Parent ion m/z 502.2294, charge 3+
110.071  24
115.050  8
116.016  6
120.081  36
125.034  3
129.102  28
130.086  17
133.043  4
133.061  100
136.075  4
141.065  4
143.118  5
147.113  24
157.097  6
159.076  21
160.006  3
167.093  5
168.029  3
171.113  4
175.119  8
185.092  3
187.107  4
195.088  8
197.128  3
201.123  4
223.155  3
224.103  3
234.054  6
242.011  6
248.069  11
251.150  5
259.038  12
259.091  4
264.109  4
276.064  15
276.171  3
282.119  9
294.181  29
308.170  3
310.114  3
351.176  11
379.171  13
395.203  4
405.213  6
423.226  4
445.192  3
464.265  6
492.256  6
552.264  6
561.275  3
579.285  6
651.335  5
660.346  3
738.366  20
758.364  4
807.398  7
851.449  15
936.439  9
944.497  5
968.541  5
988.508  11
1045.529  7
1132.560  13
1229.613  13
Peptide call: DC(+57.02)PSGHLSVEEFK
Est. probability: 99%
Chemical formula: C64H97N17O23S
Error: -0.0 ppm
Share of listed intensity explained: 53%
Cleavages seen: 11 of 12
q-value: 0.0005
Protein's organism: Spodoptera frugiperda
Order taken from the database: D1-C2
Interpreted peaks:
110.071  24 "imm H"
115.050  8 "?"
116.016  6 "?"
120.081  36 "imm F"
125.034  3 "?"
129.102  28 "y1-18"
130.086  17 "y1-17"
133.043  4 "imm C(cam)"
133.061  100 "?"
136.075  4 "?"
141.065  4 "?"
143.118  5 "?"
147.113  24 "y1"
157.097  6 "?"
159.076  21 "?"
160.006  3 "?"
167.093  5 "?"
168.029  3 "?"
171.113  4 "?"
175.119  8 "?"
185.092  3 "?"
187.107  4 "?"
195.088  8 "?"
197.128  3 "?"
201.123  4 "?"
223.155  3 "?"
224.103  3 "?"
234.054  6 "?"
242.011  6 "?"
248.069  11 "a2"
251.150  5 "?"
259.038  12 "?"
259.091  4 "?"
264.109  4 "internal SGH-18"
276.064  15 "b2"
276.171  3 "y2-18"
282.119  9 "internal SGH"
294.181  29 "y2"
308.170  3 "internal GHL"
310.114  3 "?"
351.176  11 "?"
379.171  13 "internal PSGH"
395.203  4 "internal SGHL"
405.213  6 "y3-18"
423.226  4 "y3"
445.192  3 "internal SVEE"
464.265  6 "?"
492.256  6 "internal PSGHL"
552.264  6 "y4"
561.275  3 "?"
579.285  6 "internal PSGHLS"
651.335  5 "y5"
660.346  3 "?"
738.366  20 "y6"
758.364  4 "?"
807.398  7 "?"
851.449  15 "y7"
936.439  9 "?"
944.497  5 "?"
968.541  5 "?"
988.508  11 "y8"
1045.529  7 "y9"
1132.560  13 "y10"
1229.613  13 "y11"

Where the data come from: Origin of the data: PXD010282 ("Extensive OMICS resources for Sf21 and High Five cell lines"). Species in the dataset: Spodoptera frugiperda and Trichoplusia ni. Experimental condition: strain: Sf21; material: cells; extract: tryptic peptides, high pH reversed-phase prefractionated; method: MaxQuant Andromeda peak list, HCD FTMS. Protease: trypsin. Note that fragments of known charge are reported as if singly charged.